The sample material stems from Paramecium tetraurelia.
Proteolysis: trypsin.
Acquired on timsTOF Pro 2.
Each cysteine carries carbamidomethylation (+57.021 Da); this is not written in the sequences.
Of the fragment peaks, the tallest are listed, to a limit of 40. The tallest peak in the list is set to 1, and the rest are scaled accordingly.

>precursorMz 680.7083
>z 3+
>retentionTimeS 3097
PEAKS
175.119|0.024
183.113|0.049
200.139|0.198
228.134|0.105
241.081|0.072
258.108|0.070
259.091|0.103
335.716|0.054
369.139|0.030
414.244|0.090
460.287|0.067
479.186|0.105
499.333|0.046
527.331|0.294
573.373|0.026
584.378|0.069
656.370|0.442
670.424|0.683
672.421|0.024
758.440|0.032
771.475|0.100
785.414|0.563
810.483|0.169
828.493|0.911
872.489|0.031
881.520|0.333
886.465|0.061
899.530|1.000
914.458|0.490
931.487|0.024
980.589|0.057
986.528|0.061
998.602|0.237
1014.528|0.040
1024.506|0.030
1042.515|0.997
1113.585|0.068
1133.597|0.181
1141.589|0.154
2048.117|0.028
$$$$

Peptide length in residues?
Number of residues: 19.

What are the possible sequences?
* RGTVIEEEQVAGTPLSVVR, probability 0.99

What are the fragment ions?
175.119,y1
241.081,int. EE-H2O
258.108,int. EQ
259.091,int. EE
335.716,y6²⁺
414.244,b4
460.287,y4
499.333,a5
527.331,b5
573.373,y5
656.370,b6
670.424,y6
771.475,y7
785.414,b7
810.483,y8-H2O
828.493,y8
881.520,y9-H2O
886.465,a8
899.530,y9
914.458,b8
980.589,y10-H2O
998.602,y10
1024.506,b9-H2O
1042.515,b9
1113.585,a10
1141.589,b10
Probably co-isolated: NIFNNSSPVQLK, 2+, precursor 680.87. Ions: b2 228.134, y5 584.378, y7 758.440, y8 872.489, y9 986.528, y10 1133.597